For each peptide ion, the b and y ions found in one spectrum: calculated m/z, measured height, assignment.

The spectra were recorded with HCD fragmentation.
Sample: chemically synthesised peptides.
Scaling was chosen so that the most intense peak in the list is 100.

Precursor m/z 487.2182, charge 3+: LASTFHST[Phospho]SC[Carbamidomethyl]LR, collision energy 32
175.119	40	y(1)
185.128	59	b(2)
288.203	16	y(2)
448.234	12	y(3)
470.689	100	y(7)++
535.266	71	y(4)
544.223	51	y(8)++
594.747	30	y(9)++
638.263	83	y(10)++
673.782	61	y(11)++
803.312	27	y(6)
940.371	26	y(7)
1087.439	17	y(8)

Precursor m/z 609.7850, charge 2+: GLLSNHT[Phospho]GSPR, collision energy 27
171.113	28	b(2)
175.119	12	y(1)
272.172	98	y(2)
284.197	32	b(3)
359.204	8	y(3)
367.653	11	y(6)++
371.229	16	b(4)
416.225	55	y(4)
424.674	14	y(7)++
468.190	100	y(8)++
524.732	68	y(9)++
581.274	27	y(10)++
597.239	11	y(5)
622.331	21	b(6)
734.298	26	y(6)
803.345	13	b(7)
848.341	34	y(7)
935.373	74	y(8)
947.398	39	b(9)
1044.451	6	b(10)

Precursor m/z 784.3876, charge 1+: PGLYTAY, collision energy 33
155.081	52	b(2)
182.081	9	y(1)
253.118	6	y(2)
268.166	100	b(3)
354.166	7	y(3)
431.229	29	b(4)
532.277	8	b(5)
603.314	14	b(6)

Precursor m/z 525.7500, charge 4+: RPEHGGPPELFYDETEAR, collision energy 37
175.119	10	y(1)
246.156	20	y(2)
254.161	6	b(2)
289.146	2	b(5)++
317.656	19	b(6)++
366.183	31	b(7)++
375.199	7	y(3)
383.204	3	b(3)
414.709	7	b(8)++
476.246	22	y(4)
479.230	100	b(9)++
520.263	6	b(4)
535.773	37	b(10)++
577.284	3	b(5)
605.289	27	y(5)
609.307	4	b(11)++
616.280	1	y(16)+++
634.306	31	b(6)
720.316	38	y(6)
731.358	5	b(7)
883.379	22	y(7)
957.454	14	b(9)
1030.448	3	y(8)
1070.538	5	b(10)

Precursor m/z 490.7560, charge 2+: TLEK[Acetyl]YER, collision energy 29
175.119	10	y(1)
215.139	19	b(2)
304.162	5	y(2)
440.232	6	y(6)++
467.225	18	y(3)
637.330	30	y(4)
766.373	100	y(5)
879.457	6	y(6)